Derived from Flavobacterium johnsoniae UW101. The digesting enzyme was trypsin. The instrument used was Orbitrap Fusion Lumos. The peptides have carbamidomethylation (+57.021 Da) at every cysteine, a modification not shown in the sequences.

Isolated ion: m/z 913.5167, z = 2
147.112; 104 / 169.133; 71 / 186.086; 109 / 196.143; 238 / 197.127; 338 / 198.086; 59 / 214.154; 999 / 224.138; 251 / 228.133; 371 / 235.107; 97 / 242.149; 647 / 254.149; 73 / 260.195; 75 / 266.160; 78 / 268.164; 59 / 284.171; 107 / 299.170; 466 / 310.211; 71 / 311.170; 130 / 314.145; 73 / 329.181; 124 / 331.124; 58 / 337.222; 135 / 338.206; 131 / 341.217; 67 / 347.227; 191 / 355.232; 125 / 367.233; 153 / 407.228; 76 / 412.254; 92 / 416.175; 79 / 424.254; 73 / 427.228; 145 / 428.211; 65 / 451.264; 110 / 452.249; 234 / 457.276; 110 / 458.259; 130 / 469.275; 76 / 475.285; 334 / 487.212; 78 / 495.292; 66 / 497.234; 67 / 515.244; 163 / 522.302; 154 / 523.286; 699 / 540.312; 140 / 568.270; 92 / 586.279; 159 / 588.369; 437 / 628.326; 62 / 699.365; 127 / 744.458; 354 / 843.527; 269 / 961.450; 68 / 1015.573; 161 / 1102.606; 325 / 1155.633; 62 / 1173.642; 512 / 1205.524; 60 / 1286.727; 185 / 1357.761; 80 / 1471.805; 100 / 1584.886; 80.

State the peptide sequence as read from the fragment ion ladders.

The precursor's neutral mass is 1825.019 Da, given m/z 913.5167 and charge 2+.

The y series is read from the C-terminus and starts from water plus a proton (19.018):
y1 147.112: +128.094 = K
y2 260.195: +113.083 = L/I
y3 347.227: +87.032 = S
y4 475.285: +128.058 = Q
y5 588.369: +113.084 = L/I
y 744.458: +156.089 = a gap, perhaps R, or G + V
y 843.527: +99.069 = V
y 1015.573: +172.046 = a gap, perhaps D + G
y 1102.606: +87.033 = S
y 1173.642: +71.036 = A
y 1286.727: +113.085 = L/I
y 1357.761: +71.034 = A
y 1471.805: +114.044 = N
y 1584.886: +113.081 = L/I
From: last y ion; to: whole peptide (MH+); difference: 241.14 = a gap, perhaps L/I + Q

The b-ion series, read from the N-terminus, with a start of 1.007 (one proton):
b2 242.149: +241.142 = a gap, perhaps L/I + Q
b3 355.232: +113.083 = L/I
b4 469.275: +114.043 = N
b5 540.312: +71.037 = A

Putting the steps together: [gap 241.142]LNALAS[gap 172.046]V[gap 156.089]LQSLK. This is not a full sequence. Any L could be I.

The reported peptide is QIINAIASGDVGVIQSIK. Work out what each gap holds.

Gap 241.142 -> QI (241.143)
Gap 172.046 -> GD (172.048)
Gap 156.089 -> GV (156.090)
Whole peptide: calculated 1825.031 Da, measured 1825.019.

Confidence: very strong, 99%
Ions assigned: y_1 = 147.112, y_2 = 260.195, y_3 = 347.227, y_4 = 475.285, y_5 = 588.369, y_7 = 744.458, y_8 = 843.527, y_10 = 1015.573, y_11 = 1102.606, y_12 = 1173.642, y_13 = 1286.727, y_14 = 1357.761, y_15 = 1471.805, y_16 = 1584.886, b_2 = 242.149, b_3 = 355.232, b_4 = 469.275, b_5 = 540.312, y_4-H2O = 457.276, y_4-NH3 = 458.259, y_12-H2O = 1155.633, b_2-H2O = 224.138, b_3-H2O = 337.222, b_3-NH3 = 338.206, b_4-H2O = 451.264, b_4-NH3 = 452.249, b_5-H2O = 522.302, b_5-NH3 = 523.286, a_2 = 214.154, NA internal = 186.086, IN internal = 228.133, INA internal = 299.170, IQS-H2O internal = 311.170, IQS internal = 329.181, ASGD internal = 331.124, IIN internal = 341.217, IINA internal = 412.254